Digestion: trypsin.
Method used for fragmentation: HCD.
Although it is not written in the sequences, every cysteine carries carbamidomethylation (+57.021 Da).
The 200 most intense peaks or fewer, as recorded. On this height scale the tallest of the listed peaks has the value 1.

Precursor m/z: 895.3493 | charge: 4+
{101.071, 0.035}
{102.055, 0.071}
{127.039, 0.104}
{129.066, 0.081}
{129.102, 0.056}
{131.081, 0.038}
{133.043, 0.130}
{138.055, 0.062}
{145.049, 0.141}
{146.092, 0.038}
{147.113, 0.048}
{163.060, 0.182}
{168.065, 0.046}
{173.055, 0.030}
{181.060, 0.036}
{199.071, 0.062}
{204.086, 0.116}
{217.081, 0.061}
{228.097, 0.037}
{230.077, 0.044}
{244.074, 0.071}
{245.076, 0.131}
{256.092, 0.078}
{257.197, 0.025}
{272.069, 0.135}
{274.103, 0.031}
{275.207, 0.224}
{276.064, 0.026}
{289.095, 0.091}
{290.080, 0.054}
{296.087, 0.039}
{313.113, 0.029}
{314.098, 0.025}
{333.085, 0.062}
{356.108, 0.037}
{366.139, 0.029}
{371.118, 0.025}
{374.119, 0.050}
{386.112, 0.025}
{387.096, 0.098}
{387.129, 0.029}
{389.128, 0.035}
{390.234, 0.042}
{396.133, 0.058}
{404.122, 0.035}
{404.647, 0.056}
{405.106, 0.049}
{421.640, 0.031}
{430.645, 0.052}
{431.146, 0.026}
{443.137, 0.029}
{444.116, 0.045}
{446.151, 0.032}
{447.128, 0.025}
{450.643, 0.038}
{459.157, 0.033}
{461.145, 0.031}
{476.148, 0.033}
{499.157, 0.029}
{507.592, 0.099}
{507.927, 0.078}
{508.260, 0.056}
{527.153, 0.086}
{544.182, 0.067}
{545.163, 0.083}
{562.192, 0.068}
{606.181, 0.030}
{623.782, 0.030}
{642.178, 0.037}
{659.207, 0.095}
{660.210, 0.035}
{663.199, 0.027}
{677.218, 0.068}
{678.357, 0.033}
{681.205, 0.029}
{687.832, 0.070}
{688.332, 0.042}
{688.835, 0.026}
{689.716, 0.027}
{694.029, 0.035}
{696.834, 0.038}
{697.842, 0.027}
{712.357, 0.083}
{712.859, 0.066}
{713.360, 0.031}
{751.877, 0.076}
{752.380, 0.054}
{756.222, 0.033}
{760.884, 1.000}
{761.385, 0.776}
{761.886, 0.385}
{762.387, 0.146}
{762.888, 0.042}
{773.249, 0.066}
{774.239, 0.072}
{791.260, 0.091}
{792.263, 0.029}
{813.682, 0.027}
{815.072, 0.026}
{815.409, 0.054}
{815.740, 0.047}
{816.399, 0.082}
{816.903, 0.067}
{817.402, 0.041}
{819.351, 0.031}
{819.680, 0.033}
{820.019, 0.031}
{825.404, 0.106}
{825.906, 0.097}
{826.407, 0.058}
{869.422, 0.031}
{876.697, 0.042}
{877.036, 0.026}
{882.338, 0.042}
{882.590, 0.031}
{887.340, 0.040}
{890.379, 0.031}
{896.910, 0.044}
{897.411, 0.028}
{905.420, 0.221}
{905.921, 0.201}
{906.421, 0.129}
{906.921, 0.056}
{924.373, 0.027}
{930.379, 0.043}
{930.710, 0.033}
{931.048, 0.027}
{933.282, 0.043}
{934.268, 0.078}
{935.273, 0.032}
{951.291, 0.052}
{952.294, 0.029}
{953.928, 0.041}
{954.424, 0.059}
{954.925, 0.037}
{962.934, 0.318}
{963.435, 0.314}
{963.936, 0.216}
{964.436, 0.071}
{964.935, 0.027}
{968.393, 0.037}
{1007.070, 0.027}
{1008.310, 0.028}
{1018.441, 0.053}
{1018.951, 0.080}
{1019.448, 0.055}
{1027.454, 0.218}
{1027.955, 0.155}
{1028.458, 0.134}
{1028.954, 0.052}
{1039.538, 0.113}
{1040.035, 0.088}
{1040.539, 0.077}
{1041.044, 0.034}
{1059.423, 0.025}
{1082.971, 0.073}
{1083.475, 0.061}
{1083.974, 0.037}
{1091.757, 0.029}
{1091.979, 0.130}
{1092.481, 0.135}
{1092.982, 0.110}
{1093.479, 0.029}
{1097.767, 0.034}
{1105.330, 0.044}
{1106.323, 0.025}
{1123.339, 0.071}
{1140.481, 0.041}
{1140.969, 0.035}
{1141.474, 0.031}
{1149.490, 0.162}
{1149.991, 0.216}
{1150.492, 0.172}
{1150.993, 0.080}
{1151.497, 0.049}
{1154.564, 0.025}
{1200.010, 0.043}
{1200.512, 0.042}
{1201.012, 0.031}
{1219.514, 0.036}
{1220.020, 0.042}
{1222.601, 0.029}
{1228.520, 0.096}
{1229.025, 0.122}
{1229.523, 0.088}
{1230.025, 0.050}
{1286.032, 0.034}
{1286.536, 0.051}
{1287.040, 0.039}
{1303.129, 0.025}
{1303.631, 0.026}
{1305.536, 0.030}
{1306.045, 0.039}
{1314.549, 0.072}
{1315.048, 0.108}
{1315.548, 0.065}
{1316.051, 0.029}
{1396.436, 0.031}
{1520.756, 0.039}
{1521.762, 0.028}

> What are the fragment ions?
101.071 a(1) | 102.055 Imm-E | 129.102 y(1)-H2O | 133.043 Imm-C(cam) | 147.113 y(1) | 173.055 internal DG | 199.071 internal TD-H2O | 217.081 internal TD | 230.077 internal DN | 245.076 internal DE | 256.092 internal DGT-H2O | 257.197 y(2)-H2O | 272.069 b(2)-NH3 | 274.103 internal DGT | 275.207 y(2) | 276.064 internal CD | 289.095 b(2) | 290.080 internal CE | 333.085 internal CDG | 356.108 internal DEE-H2O | 374.119 internal DEE | 386.112 b(3)-H2O | 387.096 b(3)-NH3 | 387.129 internal CEP | 389.128 internal DGTD | 390.234 y(3) | 404.122 b(3) | 405.106 internal EDC | 443.137 b(4)-H2O | 444.116 b(4)-NH3 | 447.128 internal DNCG | 461.145 b(4) | 507.592 y(13) 3+ | 507.927 y(13) 3+ 13C | 508.260 y(13) 3+ 13C2 | 544.182 b(5)-H2O | 545.163 b(5)-NH3 | 562.192 b(5) | 659.207 b(6)-H2O | 660.210 b(6)-H2O 13C | 677.218 b(6) | 678.357 y(5) | 712.357 y(12) 2+ | 712.859 y(12) 2+ 13C | 713.360 y(12) 2+ 13C2 | 751.877 y(13)-H2O 2+ | 752.380 y(13)-H2O 2+ 13C | 760.884 y(13) 2+ | 761.385 y(13) 2+ 13C | 761.886 y(13) 2+ 13C2 | 762.387 y(13) 2+ 13C3 | 773.249 b(7)-H2O | 774.239 b(7)-NH3 | 791.260 b(7) | 792.263 b(7) 13C | 815.409 y(6) | 816.399 y(14)-H2O 2+ | 816.903 y(14)-H2O 2+ 13C | 817.402 y(14)-H2O 2+ 13C2 | 819.351 y(21) 3+ | 819.680 y(21) 3+ 13C | 820.019 y(21) 3+ 13C2 | 825.404 y(14) 2+ | 825.906 y(14) 2+ 13C | 826.407 y(14) 2+ 13C2 | 876.697 y(23) 3+ | 877.036 y(23) 3+ 13C | 905.420 y(15) 2+ | 905.921 y(15) 2+ 13C | 906.421 y(15) 2+ 13C2 | 906.921 y(15) 2+ 13C3 | 933.282 b(8)-H2O | 934.268 b(8)-NH3 | 935.273 b(8)-NH3 13C | 951.291 b(8) | 952.294 b(8) 13C | 953.928 y(16)-H2O 2+ | 954.424 y(16)-NH3 2+ | 954.925 y(16)-NH3 2+ 13C | 962.934 y(16) 2+ | 963.435 y(16) 2+ 13C | 963.936 y(16) 2+ 13C2 | 964.436 y(16) 2+ 13C3 | 1008.310 b(9) | 1018.441 y(17)-H2O 2+ | 1018.951 y(17)-H2O 2+ 13C | 1019.448 y(17)-H2O 2+ 13C2 | 1027.454 y(17) 2+ | 1027.955 y(17) 2+ 13C | 1028.458 y(17) 2+ 13C2 | 1028.954 y(17) 2+ 13C3 | 1082.971 y(18)-H2O 2+ | 1083.475 y(18)-H2O 2+ 13C | 1083.974 y(18)-H2O 2+ 13C2 | 1091.979 y(18) 2+ | 1092.481 y(18) 2+ 13C | 1092.982 y(18) 2+ 13C2 | 1093.479 y(18) 2+ 13C3 | 1105.330 b(10)-H2O | 1123.339 b(10) | 1140.481 y(19)-H2O 2+ | 1140.969 y(19)-NH3 2+ | 1141.474 y(19)-NH3 2+ 13C | 1149.490 y(19) 2+ | 1149.991 y(19) 2+ 13C | 1150.492 y(19) 2+ 13C2 | 1150.993 y(19) 2+ 13C3 | 1154.564 y(9) | 1200.010 y(20) 2+ | 1200.512 y(20) 2+ 13C | 1201.012 y(20) 2+ 13C2 | 1219.514 y(21)-H2O 2+ | 1220.020 y(21)-H2O 2+ 13C | 1228.520 y(21) 2+ | 1229.025 y(21) 2+ 13C | 1229.523 y(21) 2+ 13C2 | 1230.025 y(21) 2+ 13C3 | 1286.032 y(22) 2+ | 1286.536 y(22) 2+ 13C | 1287.040 y(22) 2+ 13C2 | 1305.536 y(23)-H2O 2+ | 1306.045 y(23)-H2O 2+ 13C | 1314.549 y(23) 2+ | 1315.048 y(23) 2+ 13C | 1315.548 y(23) 2+ 13C2 | 1316.051 y(23) 2+ 13C3 | 1396.436 b(13) | 1520.756 y(13) | 1521.762 y(13) 13C

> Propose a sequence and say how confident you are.
1. QCDGTDNCGDGTDEEDCEPPTAHTTHCKDKK | confident, 99%

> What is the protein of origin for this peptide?
Prolow-density lipoprotein receptor-related protein 1 (LRP1, Q07954), residues 3715 to 3745.

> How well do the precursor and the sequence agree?
By calculation the m/z is 895.3503, which means an error of -1.2 ppm.

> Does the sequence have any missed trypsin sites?
Count: 2. Location: after K28 and K30.

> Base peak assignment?
At m/z 760.884 the ion is y(13) 2+, which denotes the last 13 residues (PPTAHTTHCKDKK), charge 2+.